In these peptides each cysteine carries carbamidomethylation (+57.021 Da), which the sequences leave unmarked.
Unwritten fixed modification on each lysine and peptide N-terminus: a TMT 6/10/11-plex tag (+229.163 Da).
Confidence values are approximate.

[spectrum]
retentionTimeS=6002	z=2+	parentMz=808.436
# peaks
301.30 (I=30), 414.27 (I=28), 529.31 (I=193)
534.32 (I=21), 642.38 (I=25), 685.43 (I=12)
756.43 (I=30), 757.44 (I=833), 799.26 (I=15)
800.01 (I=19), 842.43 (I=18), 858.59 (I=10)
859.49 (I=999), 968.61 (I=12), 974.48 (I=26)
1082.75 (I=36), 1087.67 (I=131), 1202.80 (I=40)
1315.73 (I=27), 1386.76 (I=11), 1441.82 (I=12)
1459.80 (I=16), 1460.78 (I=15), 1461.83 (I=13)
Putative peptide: AIDLDPNNPVYR
Conf.: 99%
Modifications: only the fixed ones | Calculated mass: 1614.8569 Da | Explained intensity: 94% | Protein: Stress-induced-phosphoprotein 1 (PAPYR_2912, A0ABQ8UND4) | Species: Paratrimastix pyriformis | Measured neutral mass: 1614.857 Da
Fragment annotation: 301.30: b(1), 414.27: b(2), 529.31: b(3), 534.32: y(4), 642.38: b(4), 757.44: b(5), 842.43: y(7)-NH3, 859.49: y(7), 968.61: b(7), 974.48: y(8), 1082.75: b(8), 1087.67: y(9), 1202.80: y(10), 1315.73: y(11), 1441.82: b(11)

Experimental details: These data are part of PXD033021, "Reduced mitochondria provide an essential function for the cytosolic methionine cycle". This sample is of Paratrimastix pyriformis origin. Recorded for this sample: material: cells; tmt channels: differential centrifugation subcellular fractions (LOPIT). Proteolytic enzyme: trypsin. Recorded with CID fragmentation (instrument: Orbitrap Fusion). Fragment masses are of low resolution, good to about 0.5 m/z.